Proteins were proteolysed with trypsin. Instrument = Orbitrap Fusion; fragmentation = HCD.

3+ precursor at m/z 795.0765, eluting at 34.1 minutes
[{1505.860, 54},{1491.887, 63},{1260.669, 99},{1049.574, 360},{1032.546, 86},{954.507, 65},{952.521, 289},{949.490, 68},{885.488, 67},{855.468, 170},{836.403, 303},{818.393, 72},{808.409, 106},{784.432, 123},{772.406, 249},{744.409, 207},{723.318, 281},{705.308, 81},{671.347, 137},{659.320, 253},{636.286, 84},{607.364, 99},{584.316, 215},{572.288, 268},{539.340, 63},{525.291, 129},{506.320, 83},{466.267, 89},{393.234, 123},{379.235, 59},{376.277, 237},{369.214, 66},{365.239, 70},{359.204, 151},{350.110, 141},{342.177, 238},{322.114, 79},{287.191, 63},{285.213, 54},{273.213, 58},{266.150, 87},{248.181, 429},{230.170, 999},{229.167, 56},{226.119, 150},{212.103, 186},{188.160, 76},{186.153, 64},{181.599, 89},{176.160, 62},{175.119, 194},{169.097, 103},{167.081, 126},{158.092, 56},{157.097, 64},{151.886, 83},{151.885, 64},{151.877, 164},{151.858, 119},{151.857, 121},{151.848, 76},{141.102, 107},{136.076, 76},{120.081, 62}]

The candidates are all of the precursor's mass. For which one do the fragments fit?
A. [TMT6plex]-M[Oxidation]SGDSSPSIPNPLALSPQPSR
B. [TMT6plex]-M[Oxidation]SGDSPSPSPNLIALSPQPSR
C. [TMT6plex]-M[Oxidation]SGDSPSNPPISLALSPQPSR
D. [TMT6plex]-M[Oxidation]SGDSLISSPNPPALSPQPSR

D, [TMT6plex]-M[Oxidation]SGDSLISSPNPPALSPQPSR. Per candidate, the matched b and y ions number 8 for A, 8 for B, 8 for C and 14 for D.

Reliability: near certain, 99%
Fragment annotation: 175.12 = y_1, 359.20 = y_3, 584.32 = y_5, 671.35 = y_6, 784.43 = y_7, 855.47 = y_8, 952.52 = y_9, 1049.57 = y_10, 525.29 = y_10++, 1260.67 = y_12, 636.29 = b_4, 723.32 = b_5, 836.40 = b_6, 949.49 = b_7, 158.09 = y_1-NH3, 342.18 = y_3-NH3, 1032.55 = y_10-NH3, 572.29 = b_4-CH4SO, 659.32 = b_5-CH4SO, 705.31 = b_5-H2O, 772.41 = b_6-CH4SO, 818.39 = b_6-H2O, 885.49 = b_7-CH4SO, 808.41 = a_6, 266.15 = internal PPA, 369.21 = internal PALS, 379.24 = internal PPAL, 466.27 = internal PPALS, 230.17 = whole tag